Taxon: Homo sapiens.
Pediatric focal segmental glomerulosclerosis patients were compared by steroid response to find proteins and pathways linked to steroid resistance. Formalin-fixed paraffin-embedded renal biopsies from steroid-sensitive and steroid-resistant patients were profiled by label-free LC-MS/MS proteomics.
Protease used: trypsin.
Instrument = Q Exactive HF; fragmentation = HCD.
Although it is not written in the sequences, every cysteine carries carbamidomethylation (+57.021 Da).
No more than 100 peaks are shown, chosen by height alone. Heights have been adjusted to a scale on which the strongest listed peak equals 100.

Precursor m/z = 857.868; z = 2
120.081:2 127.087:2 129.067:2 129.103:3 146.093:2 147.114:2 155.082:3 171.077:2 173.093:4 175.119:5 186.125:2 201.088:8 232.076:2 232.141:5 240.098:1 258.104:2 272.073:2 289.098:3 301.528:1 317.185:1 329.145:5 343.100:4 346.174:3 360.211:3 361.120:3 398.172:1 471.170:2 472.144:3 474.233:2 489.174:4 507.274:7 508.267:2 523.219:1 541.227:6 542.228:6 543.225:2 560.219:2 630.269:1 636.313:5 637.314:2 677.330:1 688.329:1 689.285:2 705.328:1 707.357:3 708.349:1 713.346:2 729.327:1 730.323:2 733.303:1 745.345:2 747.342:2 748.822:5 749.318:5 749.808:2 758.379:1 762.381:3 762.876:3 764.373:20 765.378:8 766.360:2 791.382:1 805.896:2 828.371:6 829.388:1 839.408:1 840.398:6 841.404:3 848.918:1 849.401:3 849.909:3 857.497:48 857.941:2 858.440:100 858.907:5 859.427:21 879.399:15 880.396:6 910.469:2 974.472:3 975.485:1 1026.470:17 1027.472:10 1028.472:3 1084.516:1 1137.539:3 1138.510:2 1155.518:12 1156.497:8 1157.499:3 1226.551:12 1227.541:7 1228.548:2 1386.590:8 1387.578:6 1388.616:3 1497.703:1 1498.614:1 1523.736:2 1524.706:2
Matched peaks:
  175.119 y1 +R
  232.141 y2 +G
  507.274 y4 +FQ
  636.313 y5 +E
  707.357 y6 +A
  764.373 y7 +G
  879.399 y8 +D
  1026.470 y9 +F
  1155.518 y10 +E
  1226.551 y11 +A
  1386.590 y12 +C
  201.088 b2 +AE
  329.145 b3 +Q
  489.174 b4 +C
  560.219 b5 +A
  747.342 y7-NH3
  748.822 y13-H2O++
  471.170 b4-H2O
  472.144 b4-NH3
  173.093 a2
  129.067 internal GA
  232.076 internal CA
  289.098 internal QC
  361.120 internal CAE
  120.081 imm F
  637.314 y5 13C
  749.318 y13-H2O++ 13C
  765.378 y7 13C
  880.396 y8 13C
  1027.472 y9 13C
  1028.472 y9 13C2
Best hit: AEQCAEFDGAEFQGR (0.99)
PTMs: only the fixed ones
Elemental formula: C71H103N21O27S
Theoretical neutral mass: 1713.7053 Da
Matched intensity: 36%
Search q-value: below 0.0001
Order taken from the database: A1-E2, F12-Q13